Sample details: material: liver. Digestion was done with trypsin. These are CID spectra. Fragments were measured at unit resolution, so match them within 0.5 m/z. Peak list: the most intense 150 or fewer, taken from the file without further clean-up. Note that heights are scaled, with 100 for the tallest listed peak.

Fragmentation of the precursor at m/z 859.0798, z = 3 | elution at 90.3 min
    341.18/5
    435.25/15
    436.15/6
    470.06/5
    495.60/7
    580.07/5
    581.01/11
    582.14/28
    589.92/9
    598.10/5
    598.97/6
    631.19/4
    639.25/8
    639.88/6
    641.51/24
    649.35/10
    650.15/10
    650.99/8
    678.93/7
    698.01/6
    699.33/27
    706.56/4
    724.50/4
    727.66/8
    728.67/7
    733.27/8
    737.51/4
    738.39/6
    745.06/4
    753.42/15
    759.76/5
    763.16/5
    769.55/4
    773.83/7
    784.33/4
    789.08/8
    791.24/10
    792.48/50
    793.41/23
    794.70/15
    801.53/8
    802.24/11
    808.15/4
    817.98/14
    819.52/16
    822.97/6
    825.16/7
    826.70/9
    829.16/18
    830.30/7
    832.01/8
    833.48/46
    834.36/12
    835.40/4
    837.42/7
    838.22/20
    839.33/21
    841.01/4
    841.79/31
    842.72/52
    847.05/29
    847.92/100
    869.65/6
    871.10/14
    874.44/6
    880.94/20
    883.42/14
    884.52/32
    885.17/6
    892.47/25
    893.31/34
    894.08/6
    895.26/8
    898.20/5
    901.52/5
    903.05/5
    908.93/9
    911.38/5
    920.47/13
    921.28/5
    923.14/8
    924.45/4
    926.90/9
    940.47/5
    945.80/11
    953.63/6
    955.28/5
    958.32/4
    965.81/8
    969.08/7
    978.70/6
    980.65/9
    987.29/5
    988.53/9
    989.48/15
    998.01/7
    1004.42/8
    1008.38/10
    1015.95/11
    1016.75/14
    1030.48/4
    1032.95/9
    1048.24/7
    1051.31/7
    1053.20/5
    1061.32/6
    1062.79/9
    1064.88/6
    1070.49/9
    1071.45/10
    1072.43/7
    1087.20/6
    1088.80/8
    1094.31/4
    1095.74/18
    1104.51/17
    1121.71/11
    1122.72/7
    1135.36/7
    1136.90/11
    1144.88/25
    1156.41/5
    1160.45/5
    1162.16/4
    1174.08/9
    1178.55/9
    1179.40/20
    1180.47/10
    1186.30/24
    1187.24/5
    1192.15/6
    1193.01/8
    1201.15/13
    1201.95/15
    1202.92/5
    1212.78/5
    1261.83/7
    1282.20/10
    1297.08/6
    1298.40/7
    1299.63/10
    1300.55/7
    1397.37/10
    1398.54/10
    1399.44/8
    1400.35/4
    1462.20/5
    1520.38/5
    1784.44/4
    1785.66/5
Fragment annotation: y3 = 435.25, y4 = 582.14, y6 = 792.48, y7 = 893.31, y9 = 1121.71, y10 = 1178.55, y10++ = 589.92, y11++ = 639.25, y13++ = 753.42, y20++ = 1186.30, b4 = 598.10, b7 = 884.52, b8 = 1070.49, b10 = 1298.40, b11 = 1397.37, b11++ = 699.33, b14++ = 841.79, b15++ = 892.47, b19++ = 1144.88, b20++ = 1201.15, b15-H2O++ = 883.42, b17-H2O++ = 988.53, y17++ or y8-H2O = 989.48, y19++ or y9-NH3 = 1104.51, y3 iso1 = 436.15, y6 iso1 = 793.41, y9 iso1 = 1122.72, b11 iso1 = 1398.54
Proposed sequence: [Carbamidomethyl]-FYTEDGNWDLVGNNTPIFFIR
Probability correct: 0.75